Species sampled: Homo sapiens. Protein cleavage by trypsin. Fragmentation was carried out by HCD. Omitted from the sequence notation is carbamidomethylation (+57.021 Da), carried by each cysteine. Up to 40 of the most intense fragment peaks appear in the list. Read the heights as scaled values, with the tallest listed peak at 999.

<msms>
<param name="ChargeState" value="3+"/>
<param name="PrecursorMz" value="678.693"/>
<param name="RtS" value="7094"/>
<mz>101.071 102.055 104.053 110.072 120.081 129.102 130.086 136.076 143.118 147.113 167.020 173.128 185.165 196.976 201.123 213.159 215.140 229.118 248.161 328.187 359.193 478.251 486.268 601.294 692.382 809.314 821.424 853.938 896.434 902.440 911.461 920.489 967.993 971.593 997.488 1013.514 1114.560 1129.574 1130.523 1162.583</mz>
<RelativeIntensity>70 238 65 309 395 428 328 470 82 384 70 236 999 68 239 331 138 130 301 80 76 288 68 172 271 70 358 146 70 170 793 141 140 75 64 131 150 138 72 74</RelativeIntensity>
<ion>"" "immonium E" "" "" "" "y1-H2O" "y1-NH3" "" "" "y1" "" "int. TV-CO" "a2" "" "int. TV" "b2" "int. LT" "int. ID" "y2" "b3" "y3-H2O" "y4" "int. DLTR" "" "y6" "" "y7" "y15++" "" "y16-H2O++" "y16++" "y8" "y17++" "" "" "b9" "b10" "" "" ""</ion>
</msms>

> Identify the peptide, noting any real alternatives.
VIDLTRN[Deamidated]EATVETLTETK
Certainty: 0.99

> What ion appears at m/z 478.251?
That peak, m/z 478.251, is y4: the last 4 residues (TETK), charge 1+.

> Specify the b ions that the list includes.
b2, b3, b9 and b10.